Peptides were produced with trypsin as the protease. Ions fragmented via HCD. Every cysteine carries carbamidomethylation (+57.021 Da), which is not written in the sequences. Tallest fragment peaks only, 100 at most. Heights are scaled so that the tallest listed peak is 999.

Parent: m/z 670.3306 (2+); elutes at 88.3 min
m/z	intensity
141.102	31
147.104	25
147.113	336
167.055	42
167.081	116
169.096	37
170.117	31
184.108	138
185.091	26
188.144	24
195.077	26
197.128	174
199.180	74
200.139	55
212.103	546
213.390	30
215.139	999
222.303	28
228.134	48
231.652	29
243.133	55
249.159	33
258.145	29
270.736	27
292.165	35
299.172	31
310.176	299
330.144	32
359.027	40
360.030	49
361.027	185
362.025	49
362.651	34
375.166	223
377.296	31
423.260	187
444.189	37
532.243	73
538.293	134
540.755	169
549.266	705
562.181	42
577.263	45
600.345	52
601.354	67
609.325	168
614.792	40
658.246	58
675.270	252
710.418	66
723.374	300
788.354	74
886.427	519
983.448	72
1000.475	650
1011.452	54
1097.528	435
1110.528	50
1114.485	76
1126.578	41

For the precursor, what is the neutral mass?
1338.647 Da. Working: subtract the proton mass 1.00728 from the m/z, then multiply by 2.

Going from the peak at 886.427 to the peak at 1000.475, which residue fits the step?
The residue mass of asparagine (N) is 114.043, which matches the gap of 114.048.

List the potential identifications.
EIPNYNADLYK
ID confidence: firm
Not ruled out: n/a

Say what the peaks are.
147.113: y1, 184.108: internal-PN-CO, 212.103: internal-PN, 215.139: a2, 243.133: b2, 292.165: y2-H2O, 310.176: y2, 375.166: internal-PNY, 423.260: y3, 538.293: y4, 540.755: y9-NH3++, 549.266: y9++, 609.325: y5, 675.270: internal-PNYNAD, 723.374: y6, 886.427: y7, 983.448: y8-NH3, 1000.475: y8, 1097.528: y9

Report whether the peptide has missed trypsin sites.
No missed sites.